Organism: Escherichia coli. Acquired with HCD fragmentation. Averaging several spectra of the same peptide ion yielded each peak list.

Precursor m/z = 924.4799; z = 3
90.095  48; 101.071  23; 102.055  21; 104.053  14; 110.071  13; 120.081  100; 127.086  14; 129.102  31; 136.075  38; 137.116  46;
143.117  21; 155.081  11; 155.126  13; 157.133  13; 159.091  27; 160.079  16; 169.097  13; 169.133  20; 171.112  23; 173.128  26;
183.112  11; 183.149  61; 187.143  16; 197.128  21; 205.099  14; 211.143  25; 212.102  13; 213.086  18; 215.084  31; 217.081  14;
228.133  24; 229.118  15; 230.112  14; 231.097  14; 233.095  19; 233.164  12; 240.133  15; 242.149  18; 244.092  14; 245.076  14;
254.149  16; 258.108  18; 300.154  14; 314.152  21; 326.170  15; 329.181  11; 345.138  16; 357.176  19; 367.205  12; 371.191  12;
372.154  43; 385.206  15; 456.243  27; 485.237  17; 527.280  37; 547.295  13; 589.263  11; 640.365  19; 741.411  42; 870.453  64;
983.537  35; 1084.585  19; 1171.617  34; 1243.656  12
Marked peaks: 385.206 is y_3 +AER(+10), 456.243 is y_4 +A, 527.280 is y_5 +A, 640.365 is y_6 +L, 741.411 is y_7 +T, 870.453 is y_8 +E, 983.537 is y_9 +I, 1084.585 is y_10 +T, 1171.617 is y_11 +S, 233.095 is b_2 +MT, 589.263 is b_5 +VQE, 215.084 is b_2-H2O, 314.152 is b_3-H2O, 205.099 is a_2, 329.181 is internal TVQ, 357.176 is internal VQE, 371.191 is internal QEL, 101.071 is imm(Q), 102.055 is imm(E), 104.053 is imm(M), 120.081 is imm(F)
What it could be:
- MTVQELSK(+8)EGFSALASTIETLAAAER(+10) | 0.90
Modifications: a heavy SILAC label on K8 and a heavy SILAC label on R26; Monoisotopic mass: 2770.4178 Da; Explained intensity: 40%; Protein: Histidinol dehydrogenase (hisD, P06988); Position in protein: 390-415; Organism: Escherichia coli